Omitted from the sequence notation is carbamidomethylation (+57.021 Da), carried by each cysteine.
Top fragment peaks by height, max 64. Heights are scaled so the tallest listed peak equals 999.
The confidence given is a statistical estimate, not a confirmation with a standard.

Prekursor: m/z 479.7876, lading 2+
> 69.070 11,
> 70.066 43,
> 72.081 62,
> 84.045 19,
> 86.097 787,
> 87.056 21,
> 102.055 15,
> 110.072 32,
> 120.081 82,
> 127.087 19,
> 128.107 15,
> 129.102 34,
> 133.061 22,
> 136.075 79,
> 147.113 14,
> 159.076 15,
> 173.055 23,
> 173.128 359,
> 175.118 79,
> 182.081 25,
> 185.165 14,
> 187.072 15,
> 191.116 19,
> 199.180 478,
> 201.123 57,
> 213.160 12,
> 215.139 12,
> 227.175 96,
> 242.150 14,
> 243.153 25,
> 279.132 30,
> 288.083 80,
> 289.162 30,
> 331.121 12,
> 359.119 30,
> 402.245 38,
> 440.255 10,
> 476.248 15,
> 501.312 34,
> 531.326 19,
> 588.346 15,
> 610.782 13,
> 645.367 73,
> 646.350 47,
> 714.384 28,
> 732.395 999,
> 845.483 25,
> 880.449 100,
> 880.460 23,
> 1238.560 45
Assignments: Imm-V = 72.081; Imm-L/I = 86.097; internal IS-CO = 173.128; y1 = 175.118; internal VL-CO = 185.165; a2 = 199.180; internal IS = 201.123; internal VL = 213.160; b2 = 227.175; y3 = 289.162; y4 = 402.245; b5-H2O = 440.255; y5 = 501.312; y6 = 588.346; y7 = 645.367; y8-H2O = 714.384; y8 = 732.395; y9 = 845.483
Rank 1: LISGSVLGGR (high)
Formula: C41H75N13O13
Cleavages seen: 8 of 9
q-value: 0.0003
Stretches of unproven order: none

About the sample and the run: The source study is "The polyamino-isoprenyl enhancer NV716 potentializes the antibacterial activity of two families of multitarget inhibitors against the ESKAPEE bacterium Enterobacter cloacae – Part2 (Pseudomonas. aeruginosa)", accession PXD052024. Taxonomy: Pseudomonas aeruginosa BWHPSA046. Sample conditions: strain: PAO1; material: total cell lysate; extract: streptavidin enrichment of desthiobiotin-clicked proteins. enzyme=trypsin. Instrument for these spectra: Q Exactive Plus. Peaks come from MaxQuant's processed lists, in which most multiply charged fragments are given as 1+.